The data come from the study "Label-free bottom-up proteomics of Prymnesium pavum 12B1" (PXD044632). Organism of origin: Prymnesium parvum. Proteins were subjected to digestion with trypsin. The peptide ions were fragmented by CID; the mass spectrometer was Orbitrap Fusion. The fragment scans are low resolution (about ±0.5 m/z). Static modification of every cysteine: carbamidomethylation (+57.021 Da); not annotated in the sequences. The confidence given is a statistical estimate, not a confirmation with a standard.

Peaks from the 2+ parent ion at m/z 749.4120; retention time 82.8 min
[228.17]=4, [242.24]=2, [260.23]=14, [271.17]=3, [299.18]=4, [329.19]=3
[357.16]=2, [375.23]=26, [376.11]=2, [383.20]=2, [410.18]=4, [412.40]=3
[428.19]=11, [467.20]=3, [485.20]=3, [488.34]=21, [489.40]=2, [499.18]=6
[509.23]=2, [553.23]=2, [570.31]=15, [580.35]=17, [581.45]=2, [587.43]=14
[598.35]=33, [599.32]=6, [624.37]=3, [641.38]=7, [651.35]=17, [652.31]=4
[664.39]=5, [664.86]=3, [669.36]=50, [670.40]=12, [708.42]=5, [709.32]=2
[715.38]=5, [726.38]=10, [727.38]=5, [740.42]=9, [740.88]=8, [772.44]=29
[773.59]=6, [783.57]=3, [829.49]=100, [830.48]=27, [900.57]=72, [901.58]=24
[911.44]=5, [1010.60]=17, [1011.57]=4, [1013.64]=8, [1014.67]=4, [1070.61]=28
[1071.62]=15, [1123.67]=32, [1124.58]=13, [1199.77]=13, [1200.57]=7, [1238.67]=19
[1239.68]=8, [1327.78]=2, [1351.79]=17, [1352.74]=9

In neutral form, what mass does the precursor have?
Multiplying (m/z − 1.00728) by 2 gives a neutral mass of 1496.809 Da.

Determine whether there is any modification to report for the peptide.
None.

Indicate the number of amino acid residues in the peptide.
16 amino acid residues.

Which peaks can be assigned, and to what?
y2 +IK = 260.23, y3 +D = 375.23, y4 +L = 488.34, y5 +V = 587.43, y6 +Q = 715.38, y7 +G = 772.44, y8 +G = 829.49, y9 +A = 900.57, y10 +L = 1013.64, y11 +G = 1070.61, y12 +E = 1199.77, y14 +GA = 1327.78, y14 2+ = 664.39, b3 +AVG = 228.17, b4 +A = 299.18, b5 +E = 428.19, b6 +G = 485.20, b7 +L = 598.35, b8 +A = 669.36, b9 +G = 726.38, b10 +G = 783.57, b11 +Q = 911.44, b12 +V = 1010.60, b13 +L = 1123.67, b14 +D = 1238.67, b15 +I = 1351.79, y2-H2O = 242.24, y3-H2O = 357.16, b5-H2O = 410.18, b6-H2O = 467.20, b7-H2O = 580.35, b8-H2O = 651.35, b9-H2O = 708.42, a4 = 271.17, a7 = 570.31, a8 = 641.38, precursor-H2O 2+ = 740.42, y3 iso1 = 376.11, y4 iso1 = 489.40, b7-H2O iso1 = 581.45, b7 iso1 = 599.32, b8-H2O iso1 = 652.31, b8 iso1 = 670.40, b9-H2O iso1 = 709.32, b9 iso1 = 727.38, y7 iso1 = 773.59, y8 iso1 = 830.48, y9 iso1 = 901.58, b12 iso1 = 1011.57, y10 iso1 = 1014.67, y11 iso1 = 1071.62, b13 iso1 = 1124.58, y12 iso1 = 1200.57, b14 iso1 = 1239.68, b15 iso1 = 1352.74

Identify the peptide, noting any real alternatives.
AVGAEGLAGGQVLDIK (prob. 0.99)